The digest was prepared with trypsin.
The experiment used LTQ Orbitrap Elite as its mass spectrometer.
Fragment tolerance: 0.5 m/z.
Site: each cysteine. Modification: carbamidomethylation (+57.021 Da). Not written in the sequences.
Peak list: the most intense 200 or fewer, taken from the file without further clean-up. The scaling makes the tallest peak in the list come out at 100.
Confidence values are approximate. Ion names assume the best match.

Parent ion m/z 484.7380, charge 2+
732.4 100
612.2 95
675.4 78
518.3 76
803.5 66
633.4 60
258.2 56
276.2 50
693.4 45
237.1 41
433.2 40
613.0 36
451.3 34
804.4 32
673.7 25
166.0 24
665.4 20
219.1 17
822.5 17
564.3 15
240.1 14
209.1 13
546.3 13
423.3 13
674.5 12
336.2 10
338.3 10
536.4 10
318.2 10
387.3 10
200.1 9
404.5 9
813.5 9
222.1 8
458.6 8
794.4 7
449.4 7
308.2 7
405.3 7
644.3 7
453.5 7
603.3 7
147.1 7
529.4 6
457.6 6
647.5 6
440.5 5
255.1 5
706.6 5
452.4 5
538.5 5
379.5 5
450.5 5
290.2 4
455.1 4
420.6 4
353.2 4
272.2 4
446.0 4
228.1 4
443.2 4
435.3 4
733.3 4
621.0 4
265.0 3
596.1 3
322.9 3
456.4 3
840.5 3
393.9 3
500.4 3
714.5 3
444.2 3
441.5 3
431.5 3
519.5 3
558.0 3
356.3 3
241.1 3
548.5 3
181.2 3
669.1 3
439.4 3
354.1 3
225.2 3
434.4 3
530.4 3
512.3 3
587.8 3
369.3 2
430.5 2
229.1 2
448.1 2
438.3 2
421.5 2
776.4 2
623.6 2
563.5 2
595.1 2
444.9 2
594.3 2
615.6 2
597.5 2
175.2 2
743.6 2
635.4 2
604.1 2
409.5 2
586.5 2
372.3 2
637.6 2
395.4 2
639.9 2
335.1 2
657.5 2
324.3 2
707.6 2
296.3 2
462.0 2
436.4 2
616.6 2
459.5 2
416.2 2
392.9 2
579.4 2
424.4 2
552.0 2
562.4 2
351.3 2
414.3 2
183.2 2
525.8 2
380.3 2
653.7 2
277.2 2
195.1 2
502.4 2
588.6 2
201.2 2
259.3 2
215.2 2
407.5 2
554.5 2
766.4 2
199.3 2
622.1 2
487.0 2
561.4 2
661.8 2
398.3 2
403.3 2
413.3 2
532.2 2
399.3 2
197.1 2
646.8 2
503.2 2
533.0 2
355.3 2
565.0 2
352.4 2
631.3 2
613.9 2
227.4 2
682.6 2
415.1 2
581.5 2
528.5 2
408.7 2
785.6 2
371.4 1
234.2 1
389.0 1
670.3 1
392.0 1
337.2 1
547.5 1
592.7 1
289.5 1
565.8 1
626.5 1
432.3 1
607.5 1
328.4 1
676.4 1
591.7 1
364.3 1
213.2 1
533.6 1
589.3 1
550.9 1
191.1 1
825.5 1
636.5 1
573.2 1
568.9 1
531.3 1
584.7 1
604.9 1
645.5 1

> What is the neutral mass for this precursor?
Mass (neutral) 967.461 Da, computed as (m/z − 1.00728) × 2.

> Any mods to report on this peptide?
Yes, list formylation on the N-terminus.

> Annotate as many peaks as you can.
147.1 = y1 | 166.0 = b1 | 209.1 = a2 | 219.1 = b2-18 | 237.1 = b2 | 258.2 = y2-18 | 276.2 = y2 | 318.2 = b3-18 | 336.2 = b3 | 387.3 = y3-18 | 423.3 = a4 | 433.2 = b4-18 | 434.4 = b4-18 M+1 | 451.3 = b4 | 452.4 = b4 M+1 | 518.3 = y4 | 536.4 = a5 | 546.3 = b5-18 | 547.5 = b5-18 M+1 | 564.3 = b5 | 633.4 = y5 | 665.4 = a6 | 693.4 = b6 | 732.4 = y6 | 733.3 = y6 M+1 | 803.5 = y7 | 804.4 = y7 M+1 | 822.5 = b7

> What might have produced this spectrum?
{"(+27.99)-HAVDIEEK": "90%"}

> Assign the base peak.
That's y6 at m/z 732.4, in other words the last 6 residues (VDIEEK), charge 1+.

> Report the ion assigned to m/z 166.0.
For m/z 166.0, the assignment is b1: the first residue (H), charge 1+.